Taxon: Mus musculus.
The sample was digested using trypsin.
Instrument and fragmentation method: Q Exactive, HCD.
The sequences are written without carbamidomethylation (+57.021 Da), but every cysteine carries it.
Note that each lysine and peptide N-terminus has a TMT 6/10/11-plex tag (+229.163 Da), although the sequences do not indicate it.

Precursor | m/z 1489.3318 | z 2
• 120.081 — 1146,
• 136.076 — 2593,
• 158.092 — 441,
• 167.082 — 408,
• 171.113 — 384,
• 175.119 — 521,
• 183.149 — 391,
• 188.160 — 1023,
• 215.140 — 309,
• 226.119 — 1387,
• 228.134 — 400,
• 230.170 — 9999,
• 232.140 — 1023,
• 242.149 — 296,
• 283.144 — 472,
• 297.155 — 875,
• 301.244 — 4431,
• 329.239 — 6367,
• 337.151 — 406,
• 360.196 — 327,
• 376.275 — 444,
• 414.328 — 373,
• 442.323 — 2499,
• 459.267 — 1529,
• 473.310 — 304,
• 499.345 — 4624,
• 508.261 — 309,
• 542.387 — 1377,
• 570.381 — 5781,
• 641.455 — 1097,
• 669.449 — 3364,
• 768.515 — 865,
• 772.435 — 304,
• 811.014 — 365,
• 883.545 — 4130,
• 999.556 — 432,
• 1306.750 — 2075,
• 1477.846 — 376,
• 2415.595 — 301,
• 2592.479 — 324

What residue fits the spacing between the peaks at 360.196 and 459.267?
The gap comes to 99.071. The residue that fits is valine (V), residue mass 99.068.

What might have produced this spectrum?
VIGAVVDVQFDEGLPPILNALEVQGR [99%]

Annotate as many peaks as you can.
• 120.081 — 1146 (immonium F),
• 136.076 — 2593 (?),
• 158.092 — 441 (y(1)-NH3+),
• 167.082 — 408 (?),
• 171.113 — 384 (internal IG),
• 175.119 — 521 (y(1)+),
• 183.149 — 391 (?),
• 188.160 — 1023 (?),
• 215.140 — 309 (?),
• 226.119 — 1387 (?),
• 228.134 — 400 (internal VQ),
• 230.170 — 9999 (tag ion),
• 232.140 — 1023 (y(2)+),
• 242.149 — 296 (internal IGA),
• 283.144 — 472 (?),
• 297.155 — 875 (?),
• 301.244 — 4431 (a(1)+),
• 329.239 — 6367 (b(1)+),
• 337.151 — 406 (?),
• 360.196 — 327 (y(3)+),
• 376.275 — 444 (?),
• 414.328 — 373 (a(2)+),
• 442.323 — 2499 (b(2)+),
• 459.267 — 1529 (y(4)+),
• 473.310 — 304 (?),
• 499.345 — 4624 (b(3)+),
• 508.261 — 309 (?),
• 542.387 — 1377 (a(4)+),
• 570.381 — 5781 (b(4)+),
• 641.455 — 1097 (a(5)+),
• 669.449 — 3364 (b(5)+),
• 768.515 — 865 (b(6)+),
• 772.435 — 304 (y(7)+),
• 811.014 — 365 (?),
• 883.545 — 4130 (b(7)+),
• 999.556 — 432 (y(9)+),
• 1306.750 — 2075 (y(12)+),
• 1477.846 — 376 (?),
• 2415.595 — 301 (?),
• 2592.479 — 324 (?)